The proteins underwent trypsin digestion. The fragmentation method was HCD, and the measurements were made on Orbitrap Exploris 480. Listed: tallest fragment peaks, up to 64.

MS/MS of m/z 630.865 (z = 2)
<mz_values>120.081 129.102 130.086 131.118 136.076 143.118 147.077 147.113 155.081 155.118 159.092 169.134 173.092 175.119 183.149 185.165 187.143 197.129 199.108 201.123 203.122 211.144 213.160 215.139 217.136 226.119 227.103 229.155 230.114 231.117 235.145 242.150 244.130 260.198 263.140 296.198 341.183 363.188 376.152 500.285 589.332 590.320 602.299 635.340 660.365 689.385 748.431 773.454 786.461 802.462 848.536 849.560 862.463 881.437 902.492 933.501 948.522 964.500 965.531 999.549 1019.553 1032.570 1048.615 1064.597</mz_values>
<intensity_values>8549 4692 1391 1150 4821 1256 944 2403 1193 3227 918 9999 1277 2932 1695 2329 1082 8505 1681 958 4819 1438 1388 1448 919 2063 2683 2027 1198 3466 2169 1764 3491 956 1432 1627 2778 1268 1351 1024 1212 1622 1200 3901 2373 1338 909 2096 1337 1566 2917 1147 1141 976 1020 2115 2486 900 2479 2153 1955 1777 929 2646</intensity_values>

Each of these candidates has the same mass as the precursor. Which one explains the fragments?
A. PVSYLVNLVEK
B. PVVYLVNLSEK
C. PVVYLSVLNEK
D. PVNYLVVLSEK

B, PVVYLVNLSEK. How many b and y ions match? 3 for A, 9 for B, 7 for C and 4 for D.

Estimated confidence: confident, 99%
Ions assigned:
y1	147.113
y3	363.188
y5	590.320
y6	689.385
y7	802.462
y8	965.531
y9	1064.597
b2	197.129
b3	296.198
y1-H2O	129.102
y1-NH3	130.086
a2	169.134
imm Y	136.076